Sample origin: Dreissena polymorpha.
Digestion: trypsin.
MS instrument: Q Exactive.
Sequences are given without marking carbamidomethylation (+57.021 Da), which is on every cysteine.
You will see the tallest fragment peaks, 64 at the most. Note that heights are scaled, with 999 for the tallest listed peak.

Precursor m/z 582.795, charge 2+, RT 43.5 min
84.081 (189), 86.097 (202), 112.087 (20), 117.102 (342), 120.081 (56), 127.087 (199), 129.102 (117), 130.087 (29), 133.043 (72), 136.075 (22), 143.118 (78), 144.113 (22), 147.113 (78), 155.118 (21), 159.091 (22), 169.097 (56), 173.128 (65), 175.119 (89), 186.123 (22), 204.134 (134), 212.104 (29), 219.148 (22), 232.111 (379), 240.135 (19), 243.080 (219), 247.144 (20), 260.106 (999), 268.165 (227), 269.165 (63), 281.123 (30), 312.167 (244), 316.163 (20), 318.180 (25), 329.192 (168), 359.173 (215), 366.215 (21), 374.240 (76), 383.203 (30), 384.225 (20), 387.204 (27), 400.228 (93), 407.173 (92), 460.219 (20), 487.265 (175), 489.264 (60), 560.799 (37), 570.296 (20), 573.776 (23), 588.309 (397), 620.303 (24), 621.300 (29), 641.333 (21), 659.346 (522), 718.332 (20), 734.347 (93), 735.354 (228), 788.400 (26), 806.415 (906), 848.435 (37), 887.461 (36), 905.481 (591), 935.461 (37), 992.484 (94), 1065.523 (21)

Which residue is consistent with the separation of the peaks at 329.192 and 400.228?
That is a gap of 71.036, so it matches alanine (A) (residue mass 71.037).

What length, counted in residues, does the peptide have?
Number of residues: 11.

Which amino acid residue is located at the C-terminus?
The residue is arginine (R).

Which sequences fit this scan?
VCVFATSAPGR
Conf.: 99%
Alternative assignments: none close

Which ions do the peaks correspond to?
| m/z | ion |
|---|---|
| 112.087 | R-NH3 immonium |
| 120.081 | F immonium |
| 133.043 | C(cam) immonium |
| 169.097 | int(AP) |
| 175.119 | y1 |
| 219.148 | int(VF-CO) |
| 232.111 | a2 |
| 247.144 | int(VF) |
| 260.106 | b2 |
| 312.167 | y3-NH3 |
| 318.180 | int(VFA) |
| 329.192 | y3 |
| 359.173 | b3 |
| 383.203 | y4-NH3 |
| 400.228 | y4 |
| 407.173 | int(CVF) |
| 487.265 | y5 |
| 570.296 | y6-H2O |
| 588.309 | y6 |
| 641.333 | y7-H2O |
| 659.346 | y7 |
| 788.400 | y8-H2O |
| 806.415 | y8 |
| 905.481 | y9 |
| 1065.523 | y10 |

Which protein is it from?
Uncharacterized protein (DPMN_017991, A0A9D4NHY1), residues 77 to 87.

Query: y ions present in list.
y1, y3, y4, y5, y6, y7, y8, y9 and y10.

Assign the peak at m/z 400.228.
The peak at m/z 400.228 belongs to y4, i.e. the last 4 residues (APGR), charge 1+.